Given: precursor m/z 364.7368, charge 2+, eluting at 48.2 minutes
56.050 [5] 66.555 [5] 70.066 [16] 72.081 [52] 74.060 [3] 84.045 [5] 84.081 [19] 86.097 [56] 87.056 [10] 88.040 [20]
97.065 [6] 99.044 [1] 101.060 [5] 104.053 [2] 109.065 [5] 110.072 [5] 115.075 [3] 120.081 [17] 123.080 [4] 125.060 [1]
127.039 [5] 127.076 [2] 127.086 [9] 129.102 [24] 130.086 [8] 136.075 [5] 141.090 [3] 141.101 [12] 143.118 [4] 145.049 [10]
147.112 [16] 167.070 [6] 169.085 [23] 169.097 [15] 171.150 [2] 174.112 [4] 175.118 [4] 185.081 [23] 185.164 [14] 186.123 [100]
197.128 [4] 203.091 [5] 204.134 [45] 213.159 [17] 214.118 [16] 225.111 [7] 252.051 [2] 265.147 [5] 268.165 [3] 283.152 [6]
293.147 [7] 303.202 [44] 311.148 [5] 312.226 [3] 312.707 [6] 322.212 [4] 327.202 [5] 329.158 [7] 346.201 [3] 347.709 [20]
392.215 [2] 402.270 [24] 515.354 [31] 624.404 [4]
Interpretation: NVLVVGK (firm, 99%)
Modified residues: none
Theoretical neutral mass: 727.4592 Da
Precursor mass error: -0.2 ppm
Explained intensity: 60%
Bonds covered: 5 of 6
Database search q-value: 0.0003
Protein: SH3 domain-binding protein 4 (Sh3bp4, Q921I6)
Species: Mus musculus
Precursor neutral mass: 727.459 Da
Order taken from the database: N1-V2
Fragment annotation:
186.123  a2
86.097  Imm-L/I
72.081  Imm-V
204.134  y2
303.202  y3
515.354  y5
129.102  y1-H2O
402.270  y4
84.081  Imm-K-NH3
213.159  int VL
214.118  b2
147.112  y1
185.164  int VL-CO
87.056  a1
130.086  y1-NH3
327.202  b3
312.226  int VLV

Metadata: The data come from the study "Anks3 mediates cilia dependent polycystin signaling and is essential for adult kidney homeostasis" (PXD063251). The sample is from Mus musculus. Recorded for this sample: strain: Pkd1 flox/flox; Pax8rtTA; TetOCre; material: primary kidney cell culture; extract: anti-Anks3 immunoprecipitate, 75 kDa gel band. The peptides come from proteins digested with trypsin. Recorded on Q Exactive Plus.